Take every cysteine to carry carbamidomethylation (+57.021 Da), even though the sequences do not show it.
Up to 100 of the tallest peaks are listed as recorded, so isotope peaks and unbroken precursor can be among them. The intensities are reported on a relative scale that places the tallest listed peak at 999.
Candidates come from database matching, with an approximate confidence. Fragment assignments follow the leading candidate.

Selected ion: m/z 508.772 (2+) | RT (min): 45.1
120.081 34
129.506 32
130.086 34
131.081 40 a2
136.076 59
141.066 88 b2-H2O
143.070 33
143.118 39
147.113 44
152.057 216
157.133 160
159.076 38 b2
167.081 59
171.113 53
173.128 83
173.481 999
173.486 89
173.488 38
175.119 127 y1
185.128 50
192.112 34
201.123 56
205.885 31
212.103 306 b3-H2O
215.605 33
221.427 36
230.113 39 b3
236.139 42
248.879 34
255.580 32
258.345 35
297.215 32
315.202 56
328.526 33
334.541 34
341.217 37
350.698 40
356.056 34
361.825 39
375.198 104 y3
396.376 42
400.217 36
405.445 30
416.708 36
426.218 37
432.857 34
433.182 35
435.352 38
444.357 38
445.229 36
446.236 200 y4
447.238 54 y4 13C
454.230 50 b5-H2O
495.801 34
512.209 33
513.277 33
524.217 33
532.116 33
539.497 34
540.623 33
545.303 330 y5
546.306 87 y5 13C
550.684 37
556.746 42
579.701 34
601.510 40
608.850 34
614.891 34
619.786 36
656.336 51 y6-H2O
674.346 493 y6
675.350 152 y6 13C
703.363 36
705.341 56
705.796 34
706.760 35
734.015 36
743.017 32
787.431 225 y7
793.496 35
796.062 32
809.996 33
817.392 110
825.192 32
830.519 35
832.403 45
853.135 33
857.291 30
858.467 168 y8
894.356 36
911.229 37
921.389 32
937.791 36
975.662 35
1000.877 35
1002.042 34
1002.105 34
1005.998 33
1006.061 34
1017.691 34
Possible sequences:
- GTALEVAAER (firm)
Formula: C42H73N13O16; Monoisotopic mass: 1015.5298 Da; Matched intensity: 36%; Bonds covered: 7 of 9; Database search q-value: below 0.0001; From protein: hydroxymethylbilane synthase (CHLRE_02g113850v5, A0A2K3E393); Position in protein: 329-338; Organism: Chlamydomonas reinhardtii; Observed mass: 1015.529 Da; Order not fixed by the main ion series: G1-T2, A8-E9

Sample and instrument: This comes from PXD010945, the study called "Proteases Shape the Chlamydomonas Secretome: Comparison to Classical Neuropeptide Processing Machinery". Organism: Chlamydomonas reinhardtii. Experimental condition: material: soluble secretome of mating gametes; extract: SDS-PAGE gel slice, tryptic digest. enzyme=trypsin. Fragmentation: HCD; instrument: Orbitrap Fusion.